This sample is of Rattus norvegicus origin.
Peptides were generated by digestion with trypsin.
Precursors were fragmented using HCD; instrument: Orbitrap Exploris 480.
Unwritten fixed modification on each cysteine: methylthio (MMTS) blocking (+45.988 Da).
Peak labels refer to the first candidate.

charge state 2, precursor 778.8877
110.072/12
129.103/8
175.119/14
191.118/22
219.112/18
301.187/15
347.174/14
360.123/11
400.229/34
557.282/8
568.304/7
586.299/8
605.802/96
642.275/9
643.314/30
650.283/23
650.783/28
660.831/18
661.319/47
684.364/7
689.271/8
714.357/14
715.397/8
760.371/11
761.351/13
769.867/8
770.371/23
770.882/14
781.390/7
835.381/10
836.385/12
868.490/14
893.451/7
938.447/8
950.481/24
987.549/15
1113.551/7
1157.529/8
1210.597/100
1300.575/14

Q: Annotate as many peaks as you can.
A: 175.119 (y1) | 400.229 (y4) | 586.299 (y6) | 643.314 (y7) | 893.451 (y9) | 950.481 (y10) | 1113.551 (y11) | 557.282 (y11²⁺) | 1210.597 (y12) | 605.802 (y12²⁺) | 219.112 (b2) | 347.174 (b3) | 1157.529 (b11) | 660.831 (y13-H2O²⁺) | 661.319 (y13-NH3²⁺) | 760.371 (b7-NH3) | 191.118 (a2) | 769.867 (p-H2O²⁺) | 770.371 (p-NH3²⁺) | 110.072 (imm H)

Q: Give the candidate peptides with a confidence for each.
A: AFQPYGLHGGEPGAR
Confidence: 99%

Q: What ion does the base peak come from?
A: mz=1210.597; ion=y12; description=the last 12 residues (PYGLHGGEPGAR), charge 1+

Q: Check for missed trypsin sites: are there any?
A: There are none.